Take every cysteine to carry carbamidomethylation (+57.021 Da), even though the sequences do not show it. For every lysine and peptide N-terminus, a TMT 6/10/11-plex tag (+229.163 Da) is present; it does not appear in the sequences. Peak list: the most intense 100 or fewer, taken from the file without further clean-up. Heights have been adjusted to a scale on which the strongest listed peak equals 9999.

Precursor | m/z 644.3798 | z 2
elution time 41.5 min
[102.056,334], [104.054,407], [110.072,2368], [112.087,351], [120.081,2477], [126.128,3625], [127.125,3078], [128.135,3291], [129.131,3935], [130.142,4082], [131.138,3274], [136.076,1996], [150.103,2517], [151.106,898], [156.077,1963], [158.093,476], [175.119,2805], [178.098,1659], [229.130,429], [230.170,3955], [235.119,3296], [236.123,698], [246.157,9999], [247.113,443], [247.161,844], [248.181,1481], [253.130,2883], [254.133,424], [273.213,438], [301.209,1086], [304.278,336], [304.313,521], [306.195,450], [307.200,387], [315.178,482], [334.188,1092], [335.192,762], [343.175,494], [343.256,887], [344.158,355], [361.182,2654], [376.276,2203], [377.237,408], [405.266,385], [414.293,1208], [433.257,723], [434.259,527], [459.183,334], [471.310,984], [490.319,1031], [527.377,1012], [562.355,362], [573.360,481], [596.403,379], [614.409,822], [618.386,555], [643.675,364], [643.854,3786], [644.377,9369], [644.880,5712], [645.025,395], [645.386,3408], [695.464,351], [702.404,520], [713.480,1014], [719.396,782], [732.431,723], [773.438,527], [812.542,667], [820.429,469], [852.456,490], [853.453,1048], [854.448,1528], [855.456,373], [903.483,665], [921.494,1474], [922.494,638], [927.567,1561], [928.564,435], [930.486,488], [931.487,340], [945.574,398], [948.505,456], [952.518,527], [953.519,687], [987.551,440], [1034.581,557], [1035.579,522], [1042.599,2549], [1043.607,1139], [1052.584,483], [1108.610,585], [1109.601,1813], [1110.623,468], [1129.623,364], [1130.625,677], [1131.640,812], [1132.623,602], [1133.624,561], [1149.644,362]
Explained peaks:
mz,ion
112.087,Imm-R-NH3
126.128,reporter ion
127.125,reporter ion
128.135,reporter ion
129.131,reporter ion
130.142,reporter ion
131.138,reporter ion
158.093,y1-NH3
175.119,y1
229.130,y2-NH3
230.170,tag ion
246.157,y2
247.161,y2 isotope
273.213,a1
301.209,b1
343.175,y3-H2O
344.158,y3-NH3
361.182,y3
414.293,b2
459.183,y4-NH3
527.377,b3
596.403,b4-H2O
614.409,b4
644.377,precursor++
644.880,precursor++ isotope
645.386,precursor++ 2nd isotope
695.464,b5-H2O
713.480,b5
812.542,b6
927.567,b7
928.564,b7 isotope
987.551,y9
1042.599,b8
1043.607,b8 isotope
Best candidate: ALLSVVDN[Deamidated]AR (99%)
Modified residues: deamidation on N8
Molecular formula: C53[13C]4H99N14[15N]O18
Mass error: +4.1 ppm
Explained intensity: 55%
Bonds covered: 9 of 9
Species: Rattus norvegicus
Order not fixed by the main ion series: none

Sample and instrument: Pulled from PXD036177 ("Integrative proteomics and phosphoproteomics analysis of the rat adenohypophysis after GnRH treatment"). Sample origin: Rattus norvegicus. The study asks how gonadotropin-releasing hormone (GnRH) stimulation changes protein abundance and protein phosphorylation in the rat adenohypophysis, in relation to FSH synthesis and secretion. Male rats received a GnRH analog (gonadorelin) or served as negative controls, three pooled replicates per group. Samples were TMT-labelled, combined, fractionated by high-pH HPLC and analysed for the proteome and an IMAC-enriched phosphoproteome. Sample conditions: material: adenohypophysis; multiplexed conditions: negative control and GnRH (gonadorelin) treated. Proteins were cut into peptides with trypsin. Acquisition: HCD on Q Exactive HF.